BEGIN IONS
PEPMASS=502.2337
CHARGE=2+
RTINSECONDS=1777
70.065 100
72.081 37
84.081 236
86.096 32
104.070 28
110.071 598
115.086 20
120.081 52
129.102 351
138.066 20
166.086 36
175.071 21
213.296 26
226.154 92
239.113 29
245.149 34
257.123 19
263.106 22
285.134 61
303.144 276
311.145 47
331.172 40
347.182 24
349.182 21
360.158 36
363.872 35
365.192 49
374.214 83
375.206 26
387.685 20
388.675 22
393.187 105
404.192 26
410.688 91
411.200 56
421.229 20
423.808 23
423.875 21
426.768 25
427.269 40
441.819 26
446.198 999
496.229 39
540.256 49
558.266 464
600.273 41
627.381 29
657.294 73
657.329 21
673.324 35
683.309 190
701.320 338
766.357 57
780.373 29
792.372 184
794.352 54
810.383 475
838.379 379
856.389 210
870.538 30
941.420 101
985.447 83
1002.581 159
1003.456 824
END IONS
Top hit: SSRDPGTHF (secure, 99%)
Molecular formula: C42H62N14O15 | Monoisotopic mass: 1002.4519 Da | Precursor mass error: +0.9 ppm | Backbone bonds with an ion: 6 of 8 | Stretches of unproven order: P5-G6
Matched peaks: 70.065 is Imm-P, 110.071 is Imm-H, 120.081 is Imm-F, 166.086 is y1, 175.071 is b2, 239.113 is internal TH, 285.134 is y2-18, 303.144 is y2, 331.172 is b3, 393.187 is internal PGTH, 404.192 is y3, 410.688 is b8-18(2+), 446.198 is b4, 540.256 is y5-18, 558.266 is y5, 600.273 is b6, 673.324 is a7, 683.309 is b7-18, 701.320 is b7, 810.383 is a8, 838.379 is b8, 1003.456 is precursor

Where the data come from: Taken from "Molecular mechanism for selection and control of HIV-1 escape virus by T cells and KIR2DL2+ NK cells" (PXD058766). Organisms in this study: Homo sapiens and Human immunodeficiency virus 1. Sample details: strain: CD4.221-C*12:02; material: B lymphoblastoid cells; treatment: HIV-1 NL4-3 infection; genotype: virus wild type; time: 3 days post infection; extract: HLA class I peptides (W6/32 immunoprecipitation); fraction: odd fraction pool. No protease was used to prepare these peptides. These spectra were measured on Q Exactive HF.